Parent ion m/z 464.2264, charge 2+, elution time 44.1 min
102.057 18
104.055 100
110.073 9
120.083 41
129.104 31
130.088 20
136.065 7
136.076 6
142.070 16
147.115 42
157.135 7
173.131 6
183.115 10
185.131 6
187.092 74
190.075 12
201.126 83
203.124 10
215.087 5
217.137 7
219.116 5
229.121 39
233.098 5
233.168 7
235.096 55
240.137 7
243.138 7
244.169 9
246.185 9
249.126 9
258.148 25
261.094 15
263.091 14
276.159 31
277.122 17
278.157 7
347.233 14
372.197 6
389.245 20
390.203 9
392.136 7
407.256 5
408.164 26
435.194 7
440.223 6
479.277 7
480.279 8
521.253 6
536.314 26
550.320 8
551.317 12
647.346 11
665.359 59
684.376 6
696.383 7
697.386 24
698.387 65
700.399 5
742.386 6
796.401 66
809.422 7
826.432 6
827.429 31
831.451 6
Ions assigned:
* 102.057 = immonium E
* 104.055 = immonium M
* 120.083 = immonium F
* 129.104 = y1-H2O
* 130.088 = y1-NH3
* 147.115 = y1
* 233.098 = internal ME-CO
* 235.096 = a2
* 243.138 = internal IE
* 249.126 = internal EF-CO
* 258.148 = y2-H2O
* 261.094 = internal ME
* 263.091 = b2
* 276.159 = y2
* 277.122 = internal EF
* 389.245 = y3
* 392.136 = b3
* 408.164 = internal MEF
* 521.253 = internal MEFI
* 536.314 = y4
* 647.346 = y5-H2O
* 665.359 = y5
* 796.401 = y6
Plausible peptides:
1. MMEFIEK: confident, 99%
Mods: none
Elemental formula: C41H66N8O12S2
Theoretical neutral mass: 926.4242 Da
Error: +15.2 ppm
Intensity explained: 53%
Measured neutral mass: 926.438 Da
Order taken from the database: none

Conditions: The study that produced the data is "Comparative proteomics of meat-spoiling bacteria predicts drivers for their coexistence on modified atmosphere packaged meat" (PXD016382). Sample details: material: bacterial cells; medium: meat simulation medium; time: exponential growth phase. Enzyme used for proteolysis: trypsin. MS/MS on Q Exactive HF-X, fragmentation by HCD.